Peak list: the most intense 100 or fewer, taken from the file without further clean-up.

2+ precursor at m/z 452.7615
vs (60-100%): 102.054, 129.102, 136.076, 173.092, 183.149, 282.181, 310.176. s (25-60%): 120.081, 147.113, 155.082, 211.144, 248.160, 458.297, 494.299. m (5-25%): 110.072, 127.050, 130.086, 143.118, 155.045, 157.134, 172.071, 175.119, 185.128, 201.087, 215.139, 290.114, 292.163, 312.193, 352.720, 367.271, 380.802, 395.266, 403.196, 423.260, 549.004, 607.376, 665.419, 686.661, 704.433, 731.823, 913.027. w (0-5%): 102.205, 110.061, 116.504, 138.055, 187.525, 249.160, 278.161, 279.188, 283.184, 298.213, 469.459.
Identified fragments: 147.113: y1 | 310.176: y2 | 423.260: y3 | 494.299: y4 | 607.376: y5 | 704.433: y6 | 352.720: y6²⁺ | 201.087: b2 | 129.102: y1-H2O | 130.086: y1-NH3 | 292.163: y2-H2O | 173.092: a2 | 282.181: int PIA | 298.213: int IAI | 395.266: int PIAI | 102.054: imm(E) | 136.076: imm(Y) | 283.184: int PIA iso1
Top hit: AEPIAIYK [99%]
Modified residues: none | Calculated monoisotopic mass: 903.5066 Da | Precursor error: +2.1 ppm | Matched intensity: 56% | Bond coverage: 6 of 7 | Order not shown by the fragments: A1-E2

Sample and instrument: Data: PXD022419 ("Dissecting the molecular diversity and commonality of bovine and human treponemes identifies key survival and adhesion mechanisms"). Conditions of this sample: material: cell pellet. Cleaved with trypsin. Run on Q Exactive.